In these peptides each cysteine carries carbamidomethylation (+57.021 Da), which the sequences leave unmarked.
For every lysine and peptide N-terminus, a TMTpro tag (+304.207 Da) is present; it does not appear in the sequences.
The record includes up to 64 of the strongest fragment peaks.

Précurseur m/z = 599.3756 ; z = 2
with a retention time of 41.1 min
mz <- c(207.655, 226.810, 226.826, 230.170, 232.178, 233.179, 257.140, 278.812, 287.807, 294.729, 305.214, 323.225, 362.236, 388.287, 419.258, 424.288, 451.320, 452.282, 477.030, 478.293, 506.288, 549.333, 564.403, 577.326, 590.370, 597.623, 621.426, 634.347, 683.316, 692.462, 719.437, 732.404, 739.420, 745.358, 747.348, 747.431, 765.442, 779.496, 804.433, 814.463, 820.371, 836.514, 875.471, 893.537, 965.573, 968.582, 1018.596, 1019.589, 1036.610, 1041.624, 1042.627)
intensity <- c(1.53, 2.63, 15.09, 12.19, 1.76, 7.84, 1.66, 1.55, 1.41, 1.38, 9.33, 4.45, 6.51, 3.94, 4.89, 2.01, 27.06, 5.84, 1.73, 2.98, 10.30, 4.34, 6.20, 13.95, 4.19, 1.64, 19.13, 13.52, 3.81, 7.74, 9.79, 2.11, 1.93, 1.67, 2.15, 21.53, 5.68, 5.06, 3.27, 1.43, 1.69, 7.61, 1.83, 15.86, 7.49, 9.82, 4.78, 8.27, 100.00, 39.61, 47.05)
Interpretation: GGSAGLK
ID confidence: almost certain, 99%
Modifications: only the fixed ones | Formula: C40[13C]14H94N10[15N]4O15 | Monoisotopic mass: 1196.7374 Da | Precursor error: -0.6 ppm | Explained intensity: 35% | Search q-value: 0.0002 | Protein match: Amine oxidase, flavin-containing (Bd2540, Q6MK71) | Position in protein: 407-413 | Organism: Bdellovibrio bacteriovorus
Peak annotations: 305.21 -> intact tag | 362.24 -> b1 | 419.26 -> b2 | 451.32 -> y1 | 478.29 -> a3 | 506.29 -> b3 | 549.33 -> a4 | 564.40 -> y2 | 577.33 -> b4 | 590.37 -> parent-H2O++ | 621.43 -> y3 | 634.35 -> b5 | 692.46 -> y4 | 719.44 -> a6 | 747.43 -> b6 | 779.50 -> y5 | 836.51 -> y6

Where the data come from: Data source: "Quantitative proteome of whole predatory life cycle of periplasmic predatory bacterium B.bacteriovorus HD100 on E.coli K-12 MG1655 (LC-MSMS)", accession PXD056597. Source organism: Bdellovibrio bacteriovorus HD100. Recorded for this sample: strain: HD100 and K-12 MG1655; material: cell pellet; genotype: wild type; medium: Ca/HEPES buffer. The proteins were cleaved with trypsin. Acquisition instrument: Orbitrap Fusion Lumos.